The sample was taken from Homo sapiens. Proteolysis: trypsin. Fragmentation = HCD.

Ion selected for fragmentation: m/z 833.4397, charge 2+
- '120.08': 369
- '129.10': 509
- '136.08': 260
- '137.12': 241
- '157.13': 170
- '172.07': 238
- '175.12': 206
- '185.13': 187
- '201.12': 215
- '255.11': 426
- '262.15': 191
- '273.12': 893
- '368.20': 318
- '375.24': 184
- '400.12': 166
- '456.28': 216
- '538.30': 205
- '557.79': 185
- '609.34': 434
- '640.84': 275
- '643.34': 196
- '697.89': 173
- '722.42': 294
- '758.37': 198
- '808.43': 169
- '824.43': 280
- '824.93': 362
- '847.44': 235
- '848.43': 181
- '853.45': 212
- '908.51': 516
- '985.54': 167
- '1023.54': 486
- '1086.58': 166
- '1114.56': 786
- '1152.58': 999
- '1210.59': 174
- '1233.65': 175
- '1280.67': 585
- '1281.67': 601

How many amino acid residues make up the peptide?
14 residues in total.

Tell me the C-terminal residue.
Arginine (R)

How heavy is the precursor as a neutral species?
The value is 1664.865 Da, the product of (m/z − 1.00728) and 2.

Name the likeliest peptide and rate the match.
GNTLKEDWIAYISR
Conf.: confident
Next best: -

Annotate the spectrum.
175.12 [y1]; 262.15 [y2]; 375.24 [y3]; 538.30 [y4]; 609.34 [y5]; 722.42 [y6]; 908.51 [y7]; 1023.54 [y8]; 1152.58 [y9]; 1280.67 [y10]; 640.84 [y10(2+)]; 172.07 [b2]; 273.12 [b3]; 643.34 [b6]; 758.37 [b7]; 255.11 [b3-H2O]; 368.20 [b4-H2O]; 824.43 [precursor-H2O(2+)]; 824.93 [precursor-NH3(2+)]; 157.13 [internal IA-CO]; 185.13 [internal IA]; 201.12 [internal IS]; 136.08 [Imm-Y]; 1281.67 [y10 isotope]

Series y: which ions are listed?
y1, y2, y3, y4, y5, y6, y7, y8, y9 and y10.

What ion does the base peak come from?
The peak at m/z 1152.58 is assigned to y9, which represents the last 9 residues (EDWIAYISR), charge 1+.

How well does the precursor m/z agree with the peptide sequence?
By calculation the m/z is 833.4334, which means an error of +7.6 ppm.

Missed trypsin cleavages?
Total missed: 1 (after K5).